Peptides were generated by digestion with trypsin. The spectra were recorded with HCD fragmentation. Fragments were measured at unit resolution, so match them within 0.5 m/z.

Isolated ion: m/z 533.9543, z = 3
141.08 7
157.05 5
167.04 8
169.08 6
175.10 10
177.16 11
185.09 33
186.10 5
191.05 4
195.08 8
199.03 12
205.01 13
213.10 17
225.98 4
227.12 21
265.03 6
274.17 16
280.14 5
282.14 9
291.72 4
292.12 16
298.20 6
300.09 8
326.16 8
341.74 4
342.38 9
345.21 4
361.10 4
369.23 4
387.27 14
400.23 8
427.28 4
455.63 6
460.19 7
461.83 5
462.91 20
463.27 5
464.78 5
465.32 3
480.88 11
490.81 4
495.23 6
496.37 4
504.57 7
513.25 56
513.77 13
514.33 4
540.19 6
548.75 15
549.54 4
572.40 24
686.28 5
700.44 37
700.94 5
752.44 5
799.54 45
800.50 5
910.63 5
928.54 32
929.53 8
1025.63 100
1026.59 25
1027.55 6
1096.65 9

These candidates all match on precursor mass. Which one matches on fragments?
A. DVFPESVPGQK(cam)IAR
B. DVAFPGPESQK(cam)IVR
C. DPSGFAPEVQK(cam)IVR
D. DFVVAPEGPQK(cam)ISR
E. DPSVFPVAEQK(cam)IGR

Answer: C

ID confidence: 0.90
Marked peaks:
mz,ion
175.10,y1
274.17,y2
387.27,y3
572.40,y4
700.44,y5
799.54,y6
400.23,y6(2+)
928.54,y7
464.78,y7(2+)
1025.63,y8
513.25,y8(2+)
1096.65,y9
548.75,y9(2+)
213.10,b2
300.09,b3
369.23,y3-18
195.08,b2-18
282.14,b3-18
185.09,a2
800.50,y6 iso1
929.53,y7 iso1
1026.59,y8 iso1